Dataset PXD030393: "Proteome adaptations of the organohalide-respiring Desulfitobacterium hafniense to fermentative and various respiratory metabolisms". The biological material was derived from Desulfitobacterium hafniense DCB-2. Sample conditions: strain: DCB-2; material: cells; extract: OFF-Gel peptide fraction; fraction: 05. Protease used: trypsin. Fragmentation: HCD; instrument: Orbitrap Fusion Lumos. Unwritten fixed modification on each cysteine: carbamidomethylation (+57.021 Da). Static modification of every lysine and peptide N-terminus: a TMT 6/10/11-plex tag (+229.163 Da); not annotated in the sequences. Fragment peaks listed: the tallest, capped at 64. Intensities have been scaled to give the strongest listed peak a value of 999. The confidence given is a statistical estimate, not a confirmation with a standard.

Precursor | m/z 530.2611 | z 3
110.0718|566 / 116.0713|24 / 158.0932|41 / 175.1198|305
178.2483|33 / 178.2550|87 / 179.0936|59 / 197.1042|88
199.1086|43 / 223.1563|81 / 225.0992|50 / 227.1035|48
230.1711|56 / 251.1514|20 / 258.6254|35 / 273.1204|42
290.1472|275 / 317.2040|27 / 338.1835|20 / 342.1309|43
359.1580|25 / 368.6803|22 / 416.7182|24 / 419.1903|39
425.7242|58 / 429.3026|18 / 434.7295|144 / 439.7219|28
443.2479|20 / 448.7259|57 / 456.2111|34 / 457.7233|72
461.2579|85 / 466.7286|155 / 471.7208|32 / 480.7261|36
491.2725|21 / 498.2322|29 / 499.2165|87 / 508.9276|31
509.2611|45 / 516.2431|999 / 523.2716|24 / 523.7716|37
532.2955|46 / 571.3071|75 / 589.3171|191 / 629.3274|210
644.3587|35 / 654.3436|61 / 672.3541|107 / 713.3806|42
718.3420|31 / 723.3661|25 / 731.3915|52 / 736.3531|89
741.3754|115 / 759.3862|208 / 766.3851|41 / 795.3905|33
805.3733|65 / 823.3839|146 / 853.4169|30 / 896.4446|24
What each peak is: 110.0718 is H immonium | 158.0932 is y1-NH3 | 175.1198 is y1 | 197.1042 is int SH-CO | 199.1086 is int PE-CO | 223.1563 is int HI-CO | 225.0992 is int SH | 227.1035 is int PE | 230.1711 is whole tag | 251.1514 is int HI | 258.6254 is y4++ | 273.1204 is y2-NH3 | 290.1472 is y2 | 317.2040 is b1 | 338.1835 is int SHI | 342.1309 is int PED | 419.1903 is y3 | 471.7208 is b7-H2O++ | 480.7261 is b7++ | 498.2322 is y4-H2O | 499.2165 is y4-NH3 | 516.2431 is y4 | 629.3274 is y5 | 718.3420 is b5-H2O | 736.3531 is b5 | 766.3851 is y6 | 795.3905 is a6 | 805.3733 is b6-H2O | 823.3839 is b6 | 853.4169 is y7
Candidate: SQAGM(diox)SHIPEDR, fairly high, 85%
Molecular formula: C61[13C]4H106N19[15N]O24S
Monoisotopic mass: 1587.7514 Da
Intensity explained: 63%
Bonds covered: 8 of 11
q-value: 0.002
Protein's organism: Desulfitobacterium hafniense
Residues whose order the peaks leave open: Q2-M5